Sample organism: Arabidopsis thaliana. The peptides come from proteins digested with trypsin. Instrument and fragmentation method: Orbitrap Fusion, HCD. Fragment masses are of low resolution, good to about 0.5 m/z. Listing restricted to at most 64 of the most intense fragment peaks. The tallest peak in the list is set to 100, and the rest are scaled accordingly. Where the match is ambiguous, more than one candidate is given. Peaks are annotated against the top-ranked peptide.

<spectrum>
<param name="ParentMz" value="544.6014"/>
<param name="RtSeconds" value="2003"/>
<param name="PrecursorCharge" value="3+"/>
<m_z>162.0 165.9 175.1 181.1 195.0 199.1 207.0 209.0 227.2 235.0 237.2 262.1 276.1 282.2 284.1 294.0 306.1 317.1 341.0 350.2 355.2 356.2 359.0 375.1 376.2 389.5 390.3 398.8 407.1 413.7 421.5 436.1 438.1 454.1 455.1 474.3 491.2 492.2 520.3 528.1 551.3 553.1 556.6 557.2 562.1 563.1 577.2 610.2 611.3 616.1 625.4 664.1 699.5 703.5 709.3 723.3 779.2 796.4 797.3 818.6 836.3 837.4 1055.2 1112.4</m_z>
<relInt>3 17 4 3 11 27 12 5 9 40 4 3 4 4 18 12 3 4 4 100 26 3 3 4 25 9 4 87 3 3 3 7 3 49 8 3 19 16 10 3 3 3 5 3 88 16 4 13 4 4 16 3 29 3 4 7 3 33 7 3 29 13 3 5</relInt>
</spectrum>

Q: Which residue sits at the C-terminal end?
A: Residue: arginine (R).

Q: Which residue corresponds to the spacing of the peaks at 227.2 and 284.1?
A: The peaks are 56.9 apart, matching glycine (G) with residue mass 57.0.

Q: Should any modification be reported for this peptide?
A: Nope.

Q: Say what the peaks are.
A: 175.1 -> y1; 262.1 -> y2; 376.2 -> y3; 491.2 -> y4; 562.1 -> y5; 699.5 -> y6; 350.2 -> y6++; 796.4 -> y7; 398.8 -> y7++; 528.1 -> y10++; 1112.4 -> y11; 625.4 -> y12++; 227.2 -> b2; 284.1 -> b3; 520.3 -> b5; 577.2 -> b6; 836.3 -> b9; 199.1 -> a2; 355.2 -> a4; 563.1 -> y5 13C; 797.3 -> y7 13C; 837.4 -> b9 13C

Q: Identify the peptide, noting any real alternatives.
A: LIGVHGSGDPHADNSR
Confidence in the match: very high

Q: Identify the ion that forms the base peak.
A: At m/z 350.2: y6++, corresponding to the last 6 residues (HADNSR), charge 2+.